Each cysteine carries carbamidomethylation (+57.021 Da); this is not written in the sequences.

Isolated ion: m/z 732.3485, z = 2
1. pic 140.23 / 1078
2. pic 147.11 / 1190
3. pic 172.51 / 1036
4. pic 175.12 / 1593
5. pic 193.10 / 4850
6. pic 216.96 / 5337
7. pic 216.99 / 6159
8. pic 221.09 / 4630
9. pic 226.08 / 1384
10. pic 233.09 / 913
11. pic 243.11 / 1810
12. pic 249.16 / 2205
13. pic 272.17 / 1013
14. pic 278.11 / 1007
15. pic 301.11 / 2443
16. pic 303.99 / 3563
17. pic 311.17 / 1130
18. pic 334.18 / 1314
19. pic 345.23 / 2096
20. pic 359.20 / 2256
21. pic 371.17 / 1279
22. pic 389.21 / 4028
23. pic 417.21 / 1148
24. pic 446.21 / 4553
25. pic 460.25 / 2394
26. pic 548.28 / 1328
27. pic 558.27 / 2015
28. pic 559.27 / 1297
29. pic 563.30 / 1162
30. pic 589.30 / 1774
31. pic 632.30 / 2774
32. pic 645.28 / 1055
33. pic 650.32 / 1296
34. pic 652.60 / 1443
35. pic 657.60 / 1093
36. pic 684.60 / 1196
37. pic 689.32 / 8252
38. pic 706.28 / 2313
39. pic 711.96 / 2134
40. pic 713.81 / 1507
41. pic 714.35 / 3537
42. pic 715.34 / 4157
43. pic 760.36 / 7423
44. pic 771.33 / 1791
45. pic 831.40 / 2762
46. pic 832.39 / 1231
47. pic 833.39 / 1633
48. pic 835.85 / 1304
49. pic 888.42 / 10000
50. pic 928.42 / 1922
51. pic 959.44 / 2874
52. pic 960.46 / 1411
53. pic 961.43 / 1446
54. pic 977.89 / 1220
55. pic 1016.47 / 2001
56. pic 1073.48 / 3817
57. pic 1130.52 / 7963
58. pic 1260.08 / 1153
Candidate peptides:
#1 GYLGGGAGAAGGADAGNK	99%
Modifications: none | Molecular formula: C60H94N20O23 | Calculated monoisotopic mass: 1462.6801 Da | Mass error: +1.6 ppm | Matched intensity: 49% | Bonds covered: 13 of 17 | Taxon: Bos taurus | Observed mass: 1462.682 Da | Order not shown by the fragments: G1-Y2, G12-A13, A15-N17
Matched peaks:
- y1, 147.11
- y4, 389.21
- y7, 632.30
- y8, 689.32
- y9, 760.36
- y10, 831.40
- y11, 888.42
- y12, 959.44
- y13, 1016.47
- y14, 1073.48
- y15, 1130.52
- b2, 221.09
- b3, 334.18
- b11, 832.39
- b13, 960.46
- b7-18, 558.27
- a2, 193.10
- int AGN, 243.11
- int GGAD, 301.11

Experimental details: The biological source of the sample is Bos taurus. Holstein bull calves were fed a high or moderate plane of nutrition for the first 12 weeks of life. Testes parenchyma proteomes were compared to see how early life nutrition affects testicular development. Recorded for this sample: material: testes parenchyma. The protease here was trypsin. For these measurements the instrument was Q Exactive and fragmentation was done by HCD.